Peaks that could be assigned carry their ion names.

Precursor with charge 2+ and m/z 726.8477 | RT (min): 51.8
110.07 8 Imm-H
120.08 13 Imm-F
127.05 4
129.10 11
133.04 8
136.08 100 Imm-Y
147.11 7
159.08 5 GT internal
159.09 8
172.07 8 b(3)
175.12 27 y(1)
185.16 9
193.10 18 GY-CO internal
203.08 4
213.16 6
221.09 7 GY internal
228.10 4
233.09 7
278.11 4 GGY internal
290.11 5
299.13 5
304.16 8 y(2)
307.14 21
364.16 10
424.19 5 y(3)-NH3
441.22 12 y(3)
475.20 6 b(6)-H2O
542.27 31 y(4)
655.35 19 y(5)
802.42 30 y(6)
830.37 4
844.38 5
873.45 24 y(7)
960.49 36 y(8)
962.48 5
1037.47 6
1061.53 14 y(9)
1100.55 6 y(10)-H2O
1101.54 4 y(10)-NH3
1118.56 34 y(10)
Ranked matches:
#1 GGGYGTSAFITHER - 0.99
Molecular formula: C63H93N19O21; Calculated monoisotopic mass: 1451.6793 Da; Precursor mass error: +1.0 ppm; Explained intensity: 77%; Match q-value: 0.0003; Stretches of unproven order: none

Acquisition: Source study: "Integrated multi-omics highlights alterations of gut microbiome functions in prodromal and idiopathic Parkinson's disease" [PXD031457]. Proteolysis was carried out with trypsin. Measured on Q Exactive HF.